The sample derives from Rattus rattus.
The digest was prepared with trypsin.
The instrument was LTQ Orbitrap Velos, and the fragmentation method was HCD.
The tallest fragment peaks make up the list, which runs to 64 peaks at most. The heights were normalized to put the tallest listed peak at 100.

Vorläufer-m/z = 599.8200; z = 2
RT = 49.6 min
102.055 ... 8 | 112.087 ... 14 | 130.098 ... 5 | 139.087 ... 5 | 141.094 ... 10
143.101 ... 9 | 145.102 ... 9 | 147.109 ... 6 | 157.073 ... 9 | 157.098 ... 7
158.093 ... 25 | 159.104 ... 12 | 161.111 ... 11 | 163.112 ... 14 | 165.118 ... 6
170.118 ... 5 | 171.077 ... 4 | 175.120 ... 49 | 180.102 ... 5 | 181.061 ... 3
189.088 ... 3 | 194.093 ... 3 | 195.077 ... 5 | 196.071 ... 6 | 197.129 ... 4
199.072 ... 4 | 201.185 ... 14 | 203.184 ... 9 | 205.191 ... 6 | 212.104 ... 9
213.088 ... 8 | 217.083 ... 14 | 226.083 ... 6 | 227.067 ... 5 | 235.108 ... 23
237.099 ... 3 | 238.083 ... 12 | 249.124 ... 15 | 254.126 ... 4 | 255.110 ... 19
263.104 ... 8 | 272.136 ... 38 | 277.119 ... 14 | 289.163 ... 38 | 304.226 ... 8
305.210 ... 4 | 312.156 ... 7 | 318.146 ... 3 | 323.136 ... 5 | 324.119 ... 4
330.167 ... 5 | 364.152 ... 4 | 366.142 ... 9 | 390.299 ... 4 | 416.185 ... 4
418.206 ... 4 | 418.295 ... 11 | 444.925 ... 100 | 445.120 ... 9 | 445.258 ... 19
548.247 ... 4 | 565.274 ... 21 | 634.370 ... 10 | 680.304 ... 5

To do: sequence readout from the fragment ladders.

The precursor is at m/z 599.8200, its charge is 2+, and its neutral mass is 1197.625 Da.

We read the y series from the C-terminus, starting from water plus a proton (19.018):
y1 175.120: +156.102 = R
y2 289.163: +114.043 = N
y3 418.206: +129.043 = E
y4 565.274: +147.068 = F
y5 680.304: +115.030 = D
The gap from the last y ion to the whole peptide (MH+) is 518.33, which corresponds to perhaps L/I + T, after taking off the terminal +304.21 (order unknown)

b series, N-terminal end first, starting from the mass of a proton (1.007):
b1 418.295: +417.288 = L/I with the terminal +304.21
b3 634.370: +216.075 = perhaps D + T, or E + S (order unknown)

The complement of y 680.304 lies 101.04 from b 418.295: T

Matched to (+304.21)-ITDFENR, 1197.630 Da calc. The ladders do not distinguish L from I.

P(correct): 99%
Peak annotations:
175.120,y_1+
289.163,y_2+
272.136,y_2-NH3+
158.093,y_1-NH3+
565.274,y_4+
112.087,immonium R-NH3
418.295,b_1+
634.370,b_3+
102.055,immonium E
680.304,y_5+
418.206,y_3+
364.152,int(TDF)
548.247,y_4-NH3+
305.210,whole tag
390.299,a_1+